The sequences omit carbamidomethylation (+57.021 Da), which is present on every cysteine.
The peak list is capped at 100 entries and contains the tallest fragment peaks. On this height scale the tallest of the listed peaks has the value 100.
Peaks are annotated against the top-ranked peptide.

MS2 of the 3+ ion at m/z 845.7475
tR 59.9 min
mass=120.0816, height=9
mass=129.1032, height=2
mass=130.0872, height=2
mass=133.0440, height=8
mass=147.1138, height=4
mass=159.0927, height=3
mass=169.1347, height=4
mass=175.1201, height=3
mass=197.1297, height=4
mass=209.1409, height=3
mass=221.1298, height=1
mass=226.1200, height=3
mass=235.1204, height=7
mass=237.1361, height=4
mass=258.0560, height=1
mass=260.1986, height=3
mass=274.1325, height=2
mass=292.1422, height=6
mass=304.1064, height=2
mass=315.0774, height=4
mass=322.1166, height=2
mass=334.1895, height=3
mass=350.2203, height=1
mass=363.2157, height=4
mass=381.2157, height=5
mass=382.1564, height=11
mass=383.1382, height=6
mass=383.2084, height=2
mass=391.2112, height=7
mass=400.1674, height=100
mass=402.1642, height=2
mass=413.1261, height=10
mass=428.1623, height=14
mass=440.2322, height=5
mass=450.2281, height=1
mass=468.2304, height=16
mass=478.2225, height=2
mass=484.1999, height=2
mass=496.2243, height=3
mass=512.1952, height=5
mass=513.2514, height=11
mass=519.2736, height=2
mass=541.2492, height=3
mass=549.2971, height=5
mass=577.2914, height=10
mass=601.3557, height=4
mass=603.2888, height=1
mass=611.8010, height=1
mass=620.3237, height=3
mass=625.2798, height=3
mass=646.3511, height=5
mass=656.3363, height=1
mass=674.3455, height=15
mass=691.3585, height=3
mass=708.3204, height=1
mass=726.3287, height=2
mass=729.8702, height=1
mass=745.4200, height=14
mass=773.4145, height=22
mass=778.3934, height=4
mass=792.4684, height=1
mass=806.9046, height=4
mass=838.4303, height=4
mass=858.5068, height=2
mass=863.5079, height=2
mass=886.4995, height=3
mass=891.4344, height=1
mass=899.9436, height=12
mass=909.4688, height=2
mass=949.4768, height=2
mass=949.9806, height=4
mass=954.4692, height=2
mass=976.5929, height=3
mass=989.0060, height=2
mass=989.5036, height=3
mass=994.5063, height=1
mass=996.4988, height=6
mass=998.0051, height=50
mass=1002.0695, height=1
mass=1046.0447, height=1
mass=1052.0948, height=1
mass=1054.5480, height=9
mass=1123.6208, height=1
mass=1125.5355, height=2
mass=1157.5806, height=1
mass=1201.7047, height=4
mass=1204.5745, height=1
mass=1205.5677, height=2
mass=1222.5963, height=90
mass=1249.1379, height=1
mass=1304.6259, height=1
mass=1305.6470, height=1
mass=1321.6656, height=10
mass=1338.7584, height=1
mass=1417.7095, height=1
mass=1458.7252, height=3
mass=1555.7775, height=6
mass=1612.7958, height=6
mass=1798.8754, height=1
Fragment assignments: y1 (175.12), y4 (519.27), y5 (620.32), y6 (691.36), y7 (838.43), y8 (909.47), y9 (996.50), y10 (1125.54), y11 (1222.60), y11^2 (611.80), y12 (1321.67), y13 (1458.73), y13^2 (729.87), y14 (1555.78), y14^2 (778.39), y15 (1612.80), y15^2 (806.90), y16 (1798.88), y16^2 (899.94), y17^2 (949.48), y18^2 (998.01), y19^2 (1054.55), b2 (258.06), b3 (315.08), b4 (428.16), b5 (541.25), y11-H2O (1204.57), y11-NH3 (1205.57), y16-NH3^2 (891.43), y18-H2O^2 (989.01), a1 (133.04), a4 (400.17), a5 (513.25), internal PV-CO (169.13), internal PV (197.13), internal HV-CO (209.14), internal PH (235.12), internal HV (237.14), internal GPH (292.14), internal PHV (334.19), internal N[-17.0265]GLL (381.22), internal PVW (383.21), internal GPHV (391.21), internal PVWG (440.23), internal WGPH (478.22), internal PVWGPH (674.35), immonium F (120.08), immonium W (159.09), y17^2 M+1 (949.98), y18-H2O^2 M+1 (989.50)
Peptide call: CN[-17.0265]GLLPVWGPHVPESAFATCLAR (likely)

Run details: Protein cleavage by trypsin. Fragmentation was carried out by HCD, with Orbitrap Exploris 480 as the instrument.